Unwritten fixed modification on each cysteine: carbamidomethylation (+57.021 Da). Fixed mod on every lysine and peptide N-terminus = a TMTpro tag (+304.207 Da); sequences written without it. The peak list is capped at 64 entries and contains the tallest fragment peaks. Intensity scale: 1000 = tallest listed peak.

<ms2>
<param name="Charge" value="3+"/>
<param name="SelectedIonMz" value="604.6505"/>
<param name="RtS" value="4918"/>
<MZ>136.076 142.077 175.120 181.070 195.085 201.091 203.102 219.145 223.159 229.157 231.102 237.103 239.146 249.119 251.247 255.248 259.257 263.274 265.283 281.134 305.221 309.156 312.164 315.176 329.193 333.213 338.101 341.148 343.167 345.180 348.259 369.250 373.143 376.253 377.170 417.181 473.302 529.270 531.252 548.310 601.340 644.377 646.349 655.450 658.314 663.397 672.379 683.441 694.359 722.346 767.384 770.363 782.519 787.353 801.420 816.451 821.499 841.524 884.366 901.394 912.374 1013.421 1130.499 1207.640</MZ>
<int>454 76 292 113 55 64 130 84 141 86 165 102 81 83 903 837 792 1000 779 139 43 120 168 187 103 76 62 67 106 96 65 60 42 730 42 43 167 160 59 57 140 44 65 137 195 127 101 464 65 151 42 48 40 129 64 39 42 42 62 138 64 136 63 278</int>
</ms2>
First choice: APPLVENEEAEPGR 0.99
Modifications: only the fixed ones
Formula: C72[13C]7H127N19[15N]2O27
Precursor mass error: -4.9 ppm
Matched intensity: 26%
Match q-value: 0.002
Order not fixed by the main ion series: P3-L4, A10-E11, P12-G13
Identified fragments:
y1 175.12
y3 329.19
y5 529.27
y6 658.31
y7 787.35
y8 901.39
b1 376.25
b2 473.30
b4 683.44
b5 782.52
y3-NH3 312.16
y8-NH3 884.37
y9-NH3 1013.42
a1 348.26
a4 655.45

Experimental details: Species sampled: Cricetulus griseus. Digestion enzyme: trypsin. The experiment used timsTOF Pro as its mass spectrometer.